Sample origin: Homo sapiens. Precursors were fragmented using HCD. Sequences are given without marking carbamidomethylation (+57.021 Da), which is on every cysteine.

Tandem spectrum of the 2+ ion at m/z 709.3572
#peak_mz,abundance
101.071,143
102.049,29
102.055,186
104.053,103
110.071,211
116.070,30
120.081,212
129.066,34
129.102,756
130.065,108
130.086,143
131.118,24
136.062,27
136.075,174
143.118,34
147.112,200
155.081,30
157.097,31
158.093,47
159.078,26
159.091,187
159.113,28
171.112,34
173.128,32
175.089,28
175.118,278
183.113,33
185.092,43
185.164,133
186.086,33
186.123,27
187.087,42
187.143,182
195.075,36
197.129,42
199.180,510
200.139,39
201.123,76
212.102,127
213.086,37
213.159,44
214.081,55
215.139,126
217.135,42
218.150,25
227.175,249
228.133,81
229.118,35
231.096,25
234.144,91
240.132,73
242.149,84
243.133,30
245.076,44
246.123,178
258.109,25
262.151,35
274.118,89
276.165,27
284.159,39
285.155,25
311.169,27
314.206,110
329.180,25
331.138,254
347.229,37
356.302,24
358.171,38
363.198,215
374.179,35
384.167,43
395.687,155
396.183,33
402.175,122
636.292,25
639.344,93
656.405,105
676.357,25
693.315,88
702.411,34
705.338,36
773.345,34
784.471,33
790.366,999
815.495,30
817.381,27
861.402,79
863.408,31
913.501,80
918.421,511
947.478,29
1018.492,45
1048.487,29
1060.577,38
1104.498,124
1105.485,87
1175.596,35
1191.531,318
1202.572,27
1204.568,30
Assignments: 790.366 (y8); 918.421 (y10); 199.180 (a2); 1191.531 (y12); 175.118 (y1); 331.138 (int SWG); 227.175 (b2); 363.198 (y3); 159.091 (immonium W); 395.687 (y8(2+)); 1104.498 (y11); 402.175 (int SWGA); 314.206 (b3); 693.315 (y7); 861.402 (y9); 158.093 (y1-NH3); 773.345 (y8-NH3); 276.165 (y2); 636.292 (y6)
Possible sequences:
* LISWGAPGSADSTR (confidence 99%)
PTMs: none; Elemental formula: C61H96N18O21; Calculated mass: 1416.6997 Da; Backbone bonds with an ion: 10 of 13; From protein: Antigen peptide transporter 1 (TAP1, Q03518); Position in protein: 116-129; Neutral mass: 1416.700 Da; Residues the ladder does not order: S9-D11